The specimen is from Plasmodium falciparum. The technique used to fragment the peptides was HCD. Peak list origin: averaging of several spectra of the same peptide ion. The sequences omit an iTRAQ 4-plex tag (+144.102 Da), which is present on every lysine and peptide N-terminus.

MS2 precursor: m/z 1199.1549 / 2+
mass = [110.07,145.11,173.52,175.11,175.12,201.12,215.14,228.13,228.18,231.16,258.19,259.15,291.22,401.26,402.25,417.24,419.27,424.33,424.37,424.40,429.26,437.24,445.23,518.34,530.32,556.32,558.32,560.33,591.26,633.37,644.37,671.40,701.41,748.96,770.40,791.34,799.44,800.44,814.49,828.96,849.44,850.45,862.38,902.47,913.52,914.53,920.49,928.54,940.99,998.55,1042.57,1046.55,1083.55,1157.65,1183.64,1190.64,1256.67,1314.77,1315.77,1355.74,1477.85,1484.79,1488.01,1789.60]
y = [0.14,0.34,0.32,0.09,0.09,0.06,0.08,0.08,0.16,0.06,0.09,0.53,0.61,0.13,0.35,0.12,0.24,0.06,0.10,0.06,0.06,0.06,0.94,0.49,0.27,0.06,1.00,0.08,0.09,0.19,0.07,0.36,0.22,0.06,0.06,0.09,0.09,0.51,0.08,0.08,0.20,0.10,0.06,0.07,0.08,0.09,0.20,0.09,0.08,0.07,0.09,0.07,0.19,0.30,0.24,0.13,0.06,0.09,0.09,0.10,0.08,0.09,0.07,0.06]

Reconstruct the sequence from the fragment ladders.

The neutral mass of the precursor (m/z 1199.1549, 2+) is 2396.295 Da.

y series, read from the C-terminus, starting from water plus a proton (19.018):
y1 291.22: +272.20 = K(+144.10)
y2 419.27: +128.05 = Q
y3 518.34: +99.07 = V
y4 633.37: +115.03 = D
y6 849.44: +216.07 = tentatively D + T, or E + S, order unknown
y7 920.49: +71.05 = A
y8 1083.55: +163.06 = Y
y9 1355.74: +272.19 = K(+144.10)
y10 1484.79: +129.05 = E
Gap from the last y ion to MH+: 912.51 = an unresolved gap

Stepping through the b ions from the N-terminus, beginning from a proton (1.007):
b1 259.15: +258.14 = N with the terminal +144.10
b2 445.23: +186.08 = W
b3 558.32: +113.09 = L/I
b4 671.40: +113.08 = L/I
b5 800.44: +129.04 = E
b6 913.52: +113.08 = L/I
b7 1042.57: +129.05 = E
b8 1314.77: +272.20 = K(+144.10)
b9 1477.85: +163.08 = Y

From these steps alone: NWLLELEKYA[gap 216.07]DVQK. Read L as L or I.

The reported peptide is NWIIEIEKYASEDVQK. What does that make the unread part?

216.07 = SE (calculated 216.075)
Total: 2396.295 Da calculated, 2396.295 Da from the precursor.

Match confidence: confident
Fragment ions: {"y1": 291.22, "y2": 419.27, "y3": 518.34, "y4": 633.37, "y6": 849.44, "y7": 920.49, "y8": 1083.55, "y9": 1355.74, "y10": 1484.79, "y11(2+)": 799.44, "b1": 259.15, "b2": 445.23, "b3": 558.32, "b4": 671.40, "b5": 800.44, "b6": 913.52, "b7": 1042.57, "b8": 1314.77, "b9": 1477.85, "y2-18": 401.26, "y2-17": 402.25, "y7-18": 902.47, "a1": 231.16, "a2": 417.24, "a3": 530.32, "prec-17(2+)": 1190.64, "int VQ": 228.13, "int EIEK": 644.37, "tag ion": 145.11, "y6 13C": 850.45, "b8 13C": 1315.77}